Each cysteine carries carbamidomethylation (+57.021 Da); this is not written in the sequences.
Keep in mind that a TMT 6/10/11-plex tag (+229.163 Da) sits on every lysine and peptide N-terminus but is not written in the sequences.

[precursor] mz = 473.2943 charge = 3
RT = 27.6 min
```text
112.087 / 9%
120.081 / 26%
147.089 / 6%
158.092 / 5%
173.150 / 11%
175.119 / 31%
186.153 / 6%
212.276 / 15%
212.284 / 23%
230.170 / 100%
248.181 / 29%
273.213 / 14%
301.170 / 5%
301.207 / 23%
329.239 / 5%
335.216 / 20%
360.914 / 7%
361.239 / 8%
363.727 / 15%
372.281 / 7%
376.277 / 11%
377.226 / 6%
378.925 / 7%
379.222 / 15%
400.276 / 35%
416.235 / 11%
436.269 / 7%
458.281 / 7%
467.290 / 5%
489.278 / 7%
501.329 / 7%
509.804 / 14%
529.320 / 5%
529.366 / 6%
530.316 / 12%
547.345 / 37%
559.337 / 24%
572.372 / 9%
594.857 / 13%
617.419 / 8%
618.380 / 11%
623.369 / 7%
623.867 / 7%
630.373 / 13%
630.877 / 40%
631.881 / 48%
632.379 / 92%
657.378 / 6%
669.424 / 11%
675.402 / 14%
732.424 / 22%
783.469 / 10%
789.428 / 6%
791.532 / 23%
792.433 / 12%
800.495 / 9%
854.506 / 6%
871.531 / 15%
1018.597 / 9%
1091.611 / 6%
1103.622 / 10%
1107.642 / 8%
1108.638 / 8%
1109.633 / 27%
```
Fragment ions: 175.12 y1 | 800.50 y6 | 871.53 y7 | 436.27 y7++ | 1018.60 y8 | 509.80 y8++ | 559.34 y9++ | 301.21 b1 | 400.28 b2 | 547.35 b3 | 618.38 b4 | 675.40 b5 | 732.42 b6 | 158.09 y1-NH3 | 572.37 y3-NH3 | 669.42 y4-NH3 | 335.22 y4-NH3++ | 363.73 y5-NH3++ | 783.47 y6-NH3 | 854.51 y7-NH3 | 273.21 a1 | 372.28 a2 | 467.29 parent-H2O+++ | 112.09 imm(R-NH3) | 120.08 imm(F) | 230.17 tag ion
Top candidate: AVFAGGPGKR, very high, 99%
Calculated mass: 1416.8607 Da | Mass error: +0.3 ppm | Share of listed intensity explained: 47% | Backbone bonds with an ion: 7 of 9 | Protein match: Phycobilisome rod-core linker polypeptide (Synpcc7942_2030, Q31LK9) | Protein positions: 194-203 | Order not shown by the fragments: P7-K9

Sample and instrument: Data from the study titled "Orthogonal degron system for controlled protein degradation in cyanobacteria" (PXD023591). Derived from Synechococcus elongatus PCC 7942 = FACHB-805. Conditions of this sample: strain: PCC 7942; method: TMT labelling, nanoLC-MS/MS Q Exactive HF-X, HCD DDA; mixed conditions: uninduced, 2 h induced, 4 h induced degron system (3 replicates each). The proteins were cleaved with trypsin.